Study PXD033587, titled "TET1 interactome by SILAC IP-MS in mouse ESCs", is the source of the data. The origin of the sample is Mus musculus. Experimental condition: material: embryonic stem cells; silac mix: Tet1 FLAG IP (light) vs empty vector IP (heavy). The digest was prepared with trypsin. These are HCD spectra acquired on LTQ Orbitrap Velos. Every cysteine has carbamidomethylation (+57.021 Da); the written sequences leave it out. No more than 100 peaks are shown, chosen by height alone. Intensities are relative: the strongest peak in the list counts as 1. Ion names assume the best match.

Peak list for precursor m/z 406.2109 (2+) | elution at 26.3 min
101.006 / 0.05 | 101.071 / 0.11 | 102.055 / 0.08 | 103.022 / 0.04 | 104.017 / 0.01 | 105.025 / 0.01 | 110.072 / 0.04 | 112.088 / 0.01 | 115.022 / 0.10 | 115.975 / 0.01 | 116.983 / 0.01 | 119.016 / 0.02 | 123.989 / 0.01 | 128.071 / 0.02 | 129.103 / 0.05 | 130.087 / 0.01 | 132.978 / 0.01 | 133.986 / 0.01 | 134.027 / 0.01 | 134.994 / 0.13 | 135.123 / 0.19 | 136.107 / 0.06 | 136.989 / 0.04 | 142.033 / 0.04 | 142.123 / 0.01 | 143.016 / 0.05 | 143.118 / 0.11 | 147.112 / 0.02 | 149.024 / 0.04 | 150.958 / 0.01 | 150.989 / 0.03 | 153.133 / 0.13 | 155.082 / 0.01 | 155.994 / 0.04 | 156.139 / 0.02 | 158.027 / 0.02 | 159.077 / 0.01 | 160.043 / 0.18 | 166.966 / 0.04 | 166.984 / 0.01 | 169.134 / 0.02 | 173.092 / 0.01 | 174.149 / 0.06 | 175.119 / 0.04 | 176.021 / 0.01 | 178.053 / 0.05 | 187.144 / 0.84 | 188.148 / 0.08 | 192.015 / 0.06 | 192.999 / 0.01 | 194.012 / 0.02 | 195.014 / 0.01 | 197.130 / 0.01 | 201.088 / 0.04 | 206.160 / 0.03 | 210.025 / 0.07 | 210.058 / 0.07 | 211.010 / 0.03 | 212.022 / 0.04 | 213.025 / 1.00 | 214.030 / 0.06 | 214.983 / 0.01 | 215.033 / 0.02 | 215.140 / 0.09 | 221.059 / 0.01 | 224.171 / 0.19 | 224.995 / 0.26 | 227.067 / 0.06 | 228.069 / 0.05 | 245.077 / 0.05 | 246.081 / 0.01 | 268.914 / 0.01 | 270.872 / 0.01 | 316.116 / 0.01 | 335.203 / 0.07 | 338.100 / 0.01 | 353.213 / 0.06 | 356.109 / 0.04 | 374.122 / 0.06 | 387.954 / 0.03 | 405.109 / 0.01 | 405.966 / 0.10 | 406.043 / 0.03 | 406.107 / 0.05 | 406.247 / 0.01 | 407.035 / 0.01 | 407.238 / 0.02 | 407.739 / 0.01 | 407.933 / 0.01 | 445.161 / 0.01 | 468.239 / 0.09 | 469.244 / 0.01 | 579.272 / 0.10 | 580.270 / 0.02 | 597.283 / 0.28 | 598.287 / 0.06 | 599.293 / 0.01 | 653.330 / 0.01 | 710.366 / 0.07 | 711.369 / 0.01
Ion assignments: y1 at 153.13; y2 at 224.17; y3 at 353.21; y4 at 468.24; y5 at 597.28; y6 at 710.37; b2 at 215.14; y1-H2O at 135.12; y1-NH3 at 136.11; y2-H2O at 206.16; y3-H2O at 335.20; y5-H2O at 579.27; b2-H2O at 197.13; a2 at 187.14; int(DEA) at 316.12; int(EDE-H2O) at 356.11; int(EDE) at 374.12; imm E at 102.06; a2 isotope at 188.15; y4 isotope at 469.24; y5-H2O isotope at 580.27; y5 isotope at 598.29; y5 2nd isotope at 599.29; y6 isotope at 711.37
Proposed peptides:
1. TLEDEAK(+6)	confident, 99%
Modified residues: a heavy SILAC label on K7 | Chemical formula: C27[13C]6H56N8O15 | Calculated monoisotopic mass: 810.4066 Da | Error: +0.7 ppm | Matched intensity: 41% | Bond coverage: 6 of 6 | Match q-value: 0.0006 | Observed mass: 810.407 Da